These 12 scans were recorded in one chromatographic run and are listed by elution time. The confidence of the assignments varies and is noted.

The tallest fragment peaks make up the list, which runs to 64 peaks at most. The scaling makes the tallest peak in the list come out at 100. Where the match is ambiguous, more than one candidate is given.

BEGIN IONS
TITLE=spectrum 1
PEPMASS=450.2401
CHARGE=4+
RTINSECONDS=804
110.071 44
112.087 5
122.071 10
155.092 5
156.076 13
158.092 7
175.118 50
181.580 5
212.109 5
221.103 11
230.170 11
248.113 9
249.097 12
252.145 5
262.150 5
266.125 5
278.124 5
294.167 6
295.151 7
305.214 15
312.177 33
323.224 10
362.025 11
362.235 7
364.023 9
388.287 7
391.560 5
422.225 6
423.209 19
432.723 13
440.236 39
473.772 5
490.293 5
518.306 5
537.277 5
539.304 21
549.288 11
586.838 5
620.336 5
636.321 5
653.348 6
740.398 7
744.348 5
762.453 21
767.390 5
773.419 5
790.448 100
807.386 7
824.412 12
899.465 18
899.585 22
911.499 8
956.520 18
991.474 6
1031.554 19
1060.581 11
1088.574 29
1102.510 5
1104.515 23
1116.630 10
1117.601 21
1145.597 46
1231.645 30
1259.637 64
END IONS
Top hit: [TMTpro]-GSR[Methyl]GNPSGGGNVQHR
Estimated probability: 85%
Close rivals: none of these 15%
Precursor mass error: -0.1 ppm | Bond coverage: 10 of 14
Peak assignments: {"b(5)": 790.448, "b(11)": 1259.637, "y(1)": 175.118, "b(10)": 1145.597, "H immonium": 110.071, "y(3)": 440.236, "y(2)": 312.177, "a(11)": 1231.645, "b(9)": 1088.574, "a(10)": 1117.601, "a(5)": 762.453, "y(4)": 539.304, "y(3)-NH3": 423.209, "b(8)": 1031.554, "b(7)-H2O": 956.520, "intact tag": 305.214, "y(8)": 824.412, "a(9)": 1060.581, "y(2)-NH3": 295.151, "y(8)-NH3": 807.386, "b(1)": 362.235, "y(1)-NH3": 158.092, "y(2)-H2O": 294.167, "y(3)-H2O": 422.225, "y(5)": 653.348, "y(10)-NH3": 991.474, "internal QH": 266.125, "y(3)-NH3++": 212.109, "b(5)-NH3": 773.419, "y(7)": 767.390, "R-NH3 immonium": 112.087, "y(5)-NH3": 636.321}

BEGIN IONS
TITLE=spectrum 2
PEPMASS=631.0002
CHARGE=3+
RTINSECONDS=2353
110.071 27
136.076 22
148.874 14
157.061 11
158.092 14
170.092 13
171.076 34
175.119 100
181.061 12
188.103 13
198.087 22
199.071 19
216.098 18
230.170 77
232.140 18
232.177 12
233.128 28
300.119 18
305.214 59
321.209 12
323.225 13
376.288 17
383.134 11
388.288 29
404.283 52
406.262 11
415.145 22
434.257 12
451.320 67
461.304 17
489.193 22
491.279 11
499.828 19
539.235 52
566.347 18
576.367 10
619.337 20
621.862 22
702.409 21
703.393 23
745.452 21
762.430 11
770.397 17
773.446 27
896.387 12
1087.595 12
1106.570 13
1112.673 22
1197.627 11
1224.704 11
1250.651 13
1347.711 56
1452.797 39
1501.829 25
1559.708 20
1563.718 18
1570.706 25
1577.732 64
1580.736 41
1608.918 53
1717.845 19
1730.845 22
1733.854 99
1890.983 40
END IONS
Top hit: [TMTpro]-EK[TMTpro]EELDRGC[Trioxidation]R
Estimated probability: 40%
Close rivals: none of these 60%
Peak assignments: {"y(1)": 175.119, "intact tag": 305.214, "y(4)": 539.235, "prec": 1890.983, "y(1)-NH3": 158.092, "b(1)": 434.257, "y(7)": 896.387, "y(3)": 383.134, "a(1)": 406.262}

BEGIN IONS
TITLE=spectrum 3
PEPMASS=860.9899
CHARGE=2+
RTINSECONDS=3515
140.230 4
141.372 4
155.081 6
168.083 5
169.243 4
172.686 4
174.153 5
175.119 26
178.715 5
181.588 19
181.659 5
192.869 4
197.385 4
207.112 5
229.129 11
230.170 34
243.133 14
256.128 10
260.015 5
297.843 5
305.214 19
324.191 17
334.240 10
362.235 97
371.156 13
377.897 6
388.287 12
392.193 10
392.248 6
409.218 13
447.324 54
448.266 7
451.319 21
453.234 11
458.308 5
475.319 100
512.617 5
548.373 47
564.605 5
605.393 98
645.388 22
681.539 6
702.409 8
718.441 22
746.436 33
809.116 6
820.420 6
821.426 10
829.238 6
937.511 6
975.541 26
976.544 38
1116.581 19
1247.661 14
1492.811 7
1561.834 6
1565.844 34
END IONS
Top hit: [TMTpro]-GLP[Oxidation]GTPGTDGPK[TMTpro]
Estimated probability: 75%
Close rivals: none of these 25%
Peak assignments: {"b(2)": 475.319, "y(3)": 605.393, "b(1)": 362.235, "a(2)": 447.324, "y(2)": 548.373, "b(5)": 746.436, "y(7)": 975.541, "b(4)": 645.388, "a(5)": 718.441, "y(1)": 451.319, "intact tag": 305.214, "b(9)": 1116.581, "internal PGTD": 371.156, "a(1)": 334.240, "internal GTP": 256.128, "y(4)-H2O": 702.409, "internal PG": 155.081}

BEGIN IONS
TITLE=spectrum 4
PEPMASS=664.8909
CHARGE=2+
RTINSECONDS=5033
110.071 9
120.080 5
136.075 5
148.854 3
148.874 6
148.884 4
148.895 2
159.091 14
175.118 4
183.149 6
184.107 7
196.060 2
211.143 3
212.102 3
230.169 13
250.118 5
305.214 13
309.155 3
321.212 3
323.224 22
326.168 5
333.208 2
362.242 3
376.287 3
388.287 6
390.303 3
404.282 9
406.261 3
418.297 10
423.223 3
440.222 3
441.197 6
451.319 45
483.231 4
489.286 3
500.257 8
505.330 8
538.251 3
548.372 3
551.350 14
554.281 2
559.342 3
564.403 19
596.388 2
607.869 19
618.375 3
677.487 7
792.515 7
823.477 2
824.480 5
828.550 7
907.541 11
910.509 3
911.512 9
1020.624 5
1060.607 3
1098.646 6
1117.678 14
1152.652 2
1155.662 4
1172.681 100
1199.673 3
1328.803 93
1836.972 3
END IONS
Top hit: NPPIDDLIK[TMTpro]
Estimated probability: 99%
Precursor mass error: +0.0 ppm | Bond coverage: 8 of 8
Peak assignments: {"y(1)": 451.319, "y(8)++": 607.869, "y(2)": 564.403, "y(7)": 1117.678, "intact tag": 305.214, "y(5)": 907.541, "y(3)": 677.487, "y(4)": 792.515, "a(2)": 184.107, "internal PIDD": 441.197, "y(6)": 1020.624, "internal PID": 326.168, "b(2)": 212.102, "internal PPID": 423.223, "internal PPIDD": 538.251, "b(3)": 309.155, "y(7)++": 559.342, "internal PIDDL": 554.281}

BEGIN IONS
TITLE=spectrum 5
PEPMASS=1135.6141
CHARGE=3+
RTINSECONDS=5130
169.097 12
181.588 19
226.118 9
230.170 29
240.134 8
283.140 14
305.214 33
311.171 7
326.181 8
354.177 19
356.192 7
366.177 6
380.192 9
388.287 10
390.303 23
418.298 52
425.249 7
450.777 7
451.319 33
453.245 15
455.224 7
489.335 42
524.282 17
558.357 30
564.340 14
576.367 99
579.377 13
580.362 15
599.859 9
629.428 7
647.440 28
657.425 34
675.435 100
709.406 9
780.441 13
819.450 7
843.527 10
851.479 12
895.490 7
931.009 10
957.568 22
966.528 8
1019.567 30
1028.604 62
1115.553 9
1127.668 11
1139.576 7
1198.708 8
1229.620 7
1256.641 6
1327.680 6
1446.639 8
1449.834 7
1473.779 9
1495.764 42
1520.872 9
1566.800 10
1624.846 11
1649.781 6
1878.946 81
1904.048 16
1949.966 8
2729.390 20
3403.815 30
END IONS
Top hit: no reliable match

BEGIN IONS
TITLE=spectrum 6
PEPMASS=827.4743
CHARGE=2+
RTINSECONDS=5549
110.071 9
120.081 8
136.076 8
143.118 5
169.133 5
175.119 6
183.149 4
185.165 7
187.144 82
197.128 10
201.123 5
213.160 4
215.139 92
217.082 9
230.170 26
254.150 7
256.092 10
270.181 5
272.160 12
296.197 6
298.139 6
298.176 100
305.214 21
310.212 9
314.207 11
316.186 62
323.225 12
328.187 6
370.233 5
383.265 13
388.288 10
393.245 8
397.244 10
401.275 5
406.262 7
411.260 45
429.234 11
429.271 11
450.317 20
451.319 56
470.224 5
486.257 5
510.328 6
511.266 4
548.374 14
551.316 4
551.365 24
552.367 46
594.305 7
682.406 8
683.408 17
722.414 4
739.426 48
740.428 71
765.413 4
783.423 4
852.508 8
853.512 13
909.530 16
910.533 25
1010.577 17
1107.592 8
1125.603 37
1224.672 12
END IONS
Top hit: TLTIVDTGIGMTK[TMTpro]
Estimated probability: 50%
Close rivals: TLTLVDTGIGMTK[TMTpro] 50%
Peak assignments, taking the likeliest candidate: {"b(3)-H2O": 298.176, "b(2)": 215.139, "a(2)": 187.144, "y(4)": 740.428, "b(3)": 316.186, "y(1)": 451.319, "y(2)": 552.367, "b(4)-H2O": 411.260, "y(6)": 910.533, "intact tag": 305.214, "y(3)": 683.408, "y(5)": 853.512, "internal TGI": 272.160, "internal TIV": 314.207, "b(4)": 429.271, "internal TIVD": 429.234, "b(2)-H2O": 197.128, "internal DT": 217.082, "internal IV-CO": 185.165, "internal TGI-H2O": 254.150, "b(5)-H2O": 510.328, "internal IVD": 328.187, "internal TIV-H2O": 296.197, "a(4)": 401.275, "internal IV": 213.160, "b(8)-H2O": 783.423, "y(4)-H2O": 722.414}

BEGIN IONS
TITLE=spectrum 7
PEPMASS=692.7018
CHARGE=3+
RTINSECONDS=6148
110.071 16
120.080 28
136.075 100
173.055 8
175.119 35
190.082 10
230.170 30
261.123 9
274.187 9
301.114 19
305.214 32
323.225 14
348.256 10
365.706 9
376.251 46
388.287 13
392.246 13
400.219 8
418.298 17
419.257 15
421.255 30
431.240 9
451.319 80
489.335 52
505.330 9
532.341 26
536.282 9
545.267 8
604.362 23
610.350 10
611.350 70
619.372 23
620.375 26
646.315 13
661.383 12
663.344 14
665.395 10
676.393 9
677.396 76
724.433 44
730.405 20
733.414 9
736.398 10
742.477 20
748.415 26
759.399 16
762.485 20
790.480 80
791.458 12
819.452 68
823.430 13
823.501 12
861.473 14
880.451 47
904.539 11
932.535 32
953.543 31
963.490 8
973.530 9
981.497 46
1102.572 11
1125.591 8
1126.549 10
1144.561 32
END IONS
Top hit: [TMTpro]-ALN[Deamidated]GSALYTGSSLDFVR
Estimated probability: 99%
Precursor mass error: -1.2 ppm | Bond coverage: 15 of 16
Peak assignments: {"Y immonium": 136.075, "b(6)": 819.452, "b(2)": 489.335, "y(8)": 880.451, "y(9)": 981.497, "b(1)": 376.251, "y(1)": 175.119, "b(7)": 932.535, "intact tag": 305.214, "y(10)": 1144.561, "y(3)": 421.255, "F immonium": 120.080, "b(5)": 748.415, "b(3)": 604.362, "b(5)-H2O": 730.405, "y(7)": 823.430, "b(4)": 661.383, "a(6)": 791.458, "a(7)": 904.539, "y(6)": 736.398, "y(10)-H2O": 1126.549, "a(1)": 348.256, "y(2)": 274.187, "y(4)": 536.282, "internal N[Deamidated]G": 173.055, "y(9)-H2O": 963.490}

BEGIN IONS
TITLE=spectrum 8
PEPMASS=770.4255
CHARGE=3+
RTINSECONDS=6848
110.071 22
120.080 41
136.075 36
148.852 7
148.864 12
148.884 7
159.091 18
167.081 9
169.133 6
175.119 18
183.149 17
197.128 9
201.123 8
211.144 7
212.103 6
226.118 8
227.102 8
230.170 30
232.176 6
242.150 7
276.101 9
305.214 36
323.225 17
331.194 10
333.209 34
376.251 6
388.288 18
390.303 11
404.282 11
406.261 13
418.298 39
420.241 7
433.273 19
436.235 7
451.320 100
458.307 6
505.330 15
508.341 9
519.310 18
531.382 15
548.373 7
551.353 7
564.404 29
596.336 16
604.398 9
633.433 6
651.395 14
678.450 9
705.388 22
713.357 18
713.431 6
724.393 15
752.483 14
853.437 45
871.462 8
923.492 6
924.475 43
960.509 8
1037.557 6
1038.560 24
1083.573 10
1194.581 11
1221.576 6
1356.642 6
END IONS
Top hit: [TMTpro]-QYQEALM[Oxidation]QLESTLK[TMTpro] picked at isotope +3
Estimated probability: 99%
Bond coverage: 9 of 13
Peak assignments: {"y(1)": 451.320, "b(4)": 853.437, "b(5)": 924.475, "intact tag": 305.214, "Y immonium": 136.075, "y(2)": 564.404, "b(6) isotope": 1038.560, "b(1)": 433.273, "b(2)": 596.336, "b(3)": 724.393, "y(4)": 752.483, "b(6)": 1037.557}

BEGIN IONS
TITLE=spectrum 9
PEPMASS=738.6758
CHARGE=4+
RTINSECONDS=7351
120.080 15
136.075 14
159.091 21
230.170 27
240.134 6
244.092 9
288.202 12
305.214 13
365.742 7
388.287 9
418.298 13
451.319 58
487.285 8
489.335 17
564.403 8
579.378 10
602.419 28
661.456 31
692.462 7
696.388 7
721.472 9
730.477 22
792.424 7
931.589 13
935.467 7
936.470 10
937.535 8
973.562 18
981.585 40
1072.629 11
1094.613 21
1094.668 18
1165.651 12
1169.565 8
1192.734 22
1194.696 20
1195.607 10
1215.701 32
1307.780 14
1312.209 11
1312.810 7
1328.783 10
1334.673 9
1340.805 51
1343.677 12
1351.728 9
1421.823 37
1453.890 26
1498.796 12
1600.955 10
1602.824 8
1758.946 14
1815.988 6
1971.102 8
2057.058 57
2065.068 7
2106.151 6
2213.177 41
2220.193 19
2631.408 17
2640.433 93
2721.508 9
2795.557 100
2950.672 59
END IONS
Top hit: [TMTpro]-K[TMTpro]EDLVFIFWAPENAPLK[TMTpro], carrying a sodium ion in place of a proton (+21.982 Da) at an undetermined site
Estimated probability: 90%
Peak assignments: {"y(1)": 451.319, "b(6)": 1340.805, "b(3)": 981.585, "y(3)": 661.456, "b(7)": 1453.890, "y(7)": 1094.613, "W immonium": 159.091, "b(13)": 2220.193, "b(4)": 1094.668, "F immonium": 120.080, "y(12)": 1758.946, "intact tag": 305.214, "y(10)": 1498.796, "y(8)": 1165.651, "b(8)": 1600.955, "y(9)": 1351.728, "y(14)": 1971.102, "y(2)": 564.403, "a(6)": 1312.810, "b(12)": 2106.151}

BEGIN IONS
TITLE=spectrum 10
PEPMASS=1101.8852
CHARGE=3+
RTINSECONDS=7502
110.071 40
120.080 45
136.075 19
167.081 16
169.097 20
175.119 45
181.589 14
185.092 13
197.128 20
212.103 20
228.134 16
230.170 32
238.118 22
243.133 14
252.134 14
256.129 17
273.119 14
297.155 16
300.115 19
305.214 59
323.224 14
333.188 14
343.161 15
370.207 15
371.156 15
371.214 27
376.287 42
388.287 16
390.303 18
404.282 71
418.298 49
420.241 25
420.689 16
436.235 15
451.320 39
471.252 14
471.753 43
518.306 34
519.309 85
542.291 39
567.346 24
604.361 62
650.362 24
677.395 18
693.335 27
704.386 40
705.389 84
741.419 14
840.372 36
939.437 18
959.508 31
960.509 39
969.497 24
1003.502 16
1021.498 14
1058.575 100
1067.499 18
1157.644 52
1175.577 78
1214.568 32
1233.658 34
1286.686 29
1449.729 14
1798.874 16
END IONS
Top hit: [TMTpro]-DASDM[Oxidation]VQFINSILDGTVPAQGGDSIFQR picked at isotope +2
Estimated probability: 90%
Bond coverage: 9 of 27
Peak assignments: {"y(11)": 1175.577, "intact tag": 305.214, "F immonium": 120.080, "y(1)": 175.119, "b(5)": 840.372, "b(8)": 1214.568, "b(4)": 693.335, "b(1)": 420.241, "y(5)": 650.362, "b(7)": 1067.499, "b(6)": 939.437, "b(7)-CH4SO": 1003.502}

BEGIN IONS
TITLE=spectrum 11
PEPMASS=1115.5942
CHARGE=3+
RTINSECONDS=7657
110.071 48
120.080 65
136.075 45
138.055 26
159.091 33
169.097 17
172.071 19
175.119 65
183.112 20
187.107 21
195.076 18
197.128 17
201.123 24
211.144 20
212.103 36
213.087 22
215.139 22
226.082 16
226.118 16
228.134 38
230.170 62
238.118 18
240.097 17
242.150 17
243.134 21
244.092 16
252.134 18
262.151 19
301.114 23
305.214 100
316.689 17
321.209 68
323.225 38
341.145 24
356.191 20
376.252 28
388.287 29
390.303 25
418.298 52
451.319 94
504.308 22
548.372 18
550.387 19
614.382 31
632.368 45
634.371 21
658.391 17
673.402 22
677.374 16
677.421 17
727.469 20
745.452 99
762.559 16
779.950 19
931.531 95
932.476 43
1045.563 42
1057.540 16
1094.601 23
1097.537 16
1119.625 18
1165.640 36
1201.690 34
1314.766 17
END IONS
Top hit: [TMTpro]-AQQLWYAIIESQTETGTPYMLYK[TMTpro] picked at isotope +2
Estimated probability: 90%
Bond coverage: 10 of 22
Peak assignments: {"intact tag": 305.214, "b(4)": 745.452, "b(5)": 931.531, "y(1)": 451.319, "b(3)": 632.368, "Y immonium": 136.075, "b(7)": 1165.640, "W immonium": 159.091, "y(2)": 614.382, "b(1)": 376.252, "b(6)": 1094.601, "b(2)": 504.308, "y(3)": 727.469}

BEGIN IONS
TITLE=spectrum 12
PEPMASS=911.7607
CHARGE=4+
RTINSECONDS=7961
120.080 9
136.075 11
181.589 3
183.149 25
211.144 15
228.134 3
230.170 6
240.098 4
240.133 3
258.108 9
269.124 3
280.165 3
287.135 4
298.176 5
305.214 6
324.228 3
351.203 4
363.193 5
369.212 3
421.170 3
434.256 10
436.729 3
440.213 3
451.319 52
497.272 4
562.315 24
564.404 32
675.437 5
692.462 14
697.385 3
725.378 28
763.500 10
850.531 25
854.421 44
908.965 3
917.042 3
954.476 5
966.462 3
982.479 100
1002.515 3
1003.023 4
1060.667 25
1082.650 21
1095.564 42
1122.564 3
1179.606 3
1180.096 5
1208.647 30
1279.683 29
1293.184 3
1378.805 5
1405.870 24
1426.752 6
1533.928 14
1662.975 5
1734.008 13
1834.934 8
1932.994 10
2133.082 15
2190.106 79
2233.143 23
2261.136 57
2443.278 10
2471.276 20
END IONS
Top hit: [TMTpro]-EQYEQILAFVQGTVAEGAPIIPISAQLK[TMTpro] plus a sodium ion in place of a proton (+21.982 Da), site not determined
Estimated probability: 90%
Peak assignments: {"b(5)": 982.479, "b(17)": 2190.106, "b(18)": 2261.136, "y(1)": 451.319, "b(4)": 854.421, "b(6)": 1095.564, "y(2)": 564.404, "b(7)": 1208.647, "b(8)": 1279.683, "b(3)": 725.378, "y(7)": 1060.667, "y(5)": 850.531, "internal PI-CO": 183.149, "b(2)": 562.315, "a(18)": 2233.143, "b(20)": 2471.276, "internal PI": 211.144, "b(16)": 2133.082, "y(3)": 692.462, "y(14)": 1734.008, "Y immonium": 136.075, "a(20)": 2443.278, "b(1)": 434.256, "y(4)": 763.500, "F immonium": 120.080, "internal EQ": 258.108, "intact tag": 305.214, "b(9)": 1426.752, "y(3)-NH3": 675.437, "internal PIS": 298.176, "y(13)": 1662.975, "internal EQ-H2O": 240.098, "internal PISAQ": 497.272, "internal QGT": 287.135, "a(3)": 697.385, "internal QGT-H2O": 269.124, "internal PISA": 369.212, "internal PIS-H2O": 280.165, "internal PII": 324.228, "y(15)++": 917.042, "internal VQ": 228.134, "internal QYE": 421.170}

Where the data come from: Sample: Mus musculus. Conditions of this sample: material: chondrocytes; extract: total protein (unenriched); fraction: 05. Digestion was done with trypsin. Mass spectrometer: Orbitrap Fusion Lumos.